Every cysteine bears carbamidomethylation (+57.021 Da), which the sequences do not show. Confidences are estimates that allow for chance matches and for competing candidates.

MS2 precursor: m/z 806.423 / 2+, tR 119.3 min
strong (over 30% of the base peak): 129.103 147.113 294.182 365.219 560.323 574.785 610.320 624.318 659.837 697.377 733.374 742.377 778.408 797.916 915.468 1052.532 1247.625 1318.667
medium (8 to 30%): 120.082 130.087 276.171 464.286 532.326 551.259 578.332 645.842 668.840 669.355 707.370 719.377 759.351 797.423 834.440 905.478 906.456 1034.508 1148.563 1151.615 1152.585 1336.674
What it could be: {"KFGQVHHAENVAFK": 0.99}
Modifications: none; Bond coverage: 11 of 13; Source protein: Heme oxygenase HugZ (hugZ, O25087); Residues: 23-36
Peak annotations:
120.082	Imm-F
129.103	y1-H2O
130.087	y1-NH3
147.113	y1
276.171	b2
294.182	y2
365.219	y3
464.286	y4
532.326	a5
560.323	b5
574.785	b10 2+
578.332	y5
624.318	b11 2+
659.837	b12 2+
668.840	y12 2+
697.377	b6
707.370	y6
733.374	b13 2+
742.377	y13 2+
778.408	y7
797.423	precursor-H2O 2+
797.916	precursor-NH3 2+
834.440	b7
905.478	b8
915.468	y8
1034.508	b9
1052.532	y9
1148.563	b10
1247.625	b11
1318.667	b12
1336.674	y12

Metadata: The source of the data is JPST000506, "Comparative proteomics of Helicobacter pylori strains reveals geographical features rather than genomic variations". Sample conditions: organism: Helicobacter pylori. The proteins were cleaved with trypsin.